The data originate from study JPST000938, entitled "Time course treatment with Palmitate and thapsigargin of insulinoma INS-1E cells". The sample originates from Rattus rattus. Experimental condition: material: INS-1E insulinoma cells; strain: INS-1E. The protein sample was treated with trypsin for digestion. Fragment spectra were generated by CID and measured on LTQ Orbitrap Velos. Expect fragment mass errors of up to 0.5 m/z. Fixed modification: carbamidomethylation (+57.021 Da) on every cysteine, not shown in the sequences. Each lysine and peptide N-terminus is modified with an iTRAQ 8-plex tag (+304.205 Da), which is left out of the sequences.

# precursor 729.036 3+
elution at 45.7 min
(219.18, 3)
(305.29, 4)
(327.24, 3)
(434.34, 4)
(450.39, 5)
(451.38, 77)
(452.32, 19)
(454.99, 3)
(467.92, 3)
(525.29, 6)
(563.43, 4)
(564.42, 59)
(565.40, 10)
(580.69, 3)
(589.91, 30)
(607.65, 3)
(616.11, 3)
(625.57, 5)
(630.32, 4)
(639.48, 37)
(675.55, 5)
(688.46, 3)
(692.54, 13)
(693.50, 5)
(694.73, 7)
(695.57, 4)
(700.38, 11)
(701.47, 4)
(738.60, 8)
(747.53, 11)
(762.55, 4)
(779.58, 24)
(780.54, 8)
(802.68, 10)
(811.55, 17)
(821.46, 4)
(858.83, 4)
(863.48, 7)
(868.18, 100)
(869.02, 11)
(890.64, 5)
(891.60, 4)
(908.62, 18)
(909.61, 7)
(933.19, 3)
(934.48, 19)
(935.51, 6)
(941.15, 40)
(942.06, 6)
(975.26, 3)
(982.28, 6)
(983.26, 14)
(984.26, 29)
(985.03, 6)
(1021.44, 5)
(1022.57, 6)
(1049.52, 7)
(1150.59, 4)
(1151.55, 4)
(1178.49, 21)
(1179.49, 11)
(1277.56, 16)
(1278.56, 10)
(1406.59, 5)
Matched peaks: {"y1": 451.38, "y2": 564.42, "y3": 692.54, "y4": 779.58, "y5": 908.62, "y5++": 454.99, "b3": 700.38, "b4": 863.48, "b5": 934.48, "b6": 1049.52, "b7": 1178.49, "b7++": 589.91, "b8": 1277.56, "b8++": 639.48, "b9": 1406.59, "b10++": 747.53, "b11++": 811.55, "b12++": 868.18, "y1-NH3": 434.34, "y3-NH3": 675.55, "y4-NH3": 762.55, "y5-H2O": 890.64, "b8-H2O++": 630.32, "b11-H2O++": 802.68, "y2 M+1": 565.40, "y3 M+1": 693.50, "b3 M+1": 701.47, "y4 M+1": 780.54, "y5 M+1": 909.61, "b5 M+1": 935.51, "b7 M+1": 1179.49, "b8 M+1": 1278.56}
Call: M(ox)TM(ox)YADEVESQLK
ID confidence: very strong, 99%
Elemental formula: C79[13C]14H153N21[15N]2O32S2
Theoretical neutral mass: 2184.0904 Da
Explained intensity: 71%
Order not shown by the fragments: M1-M3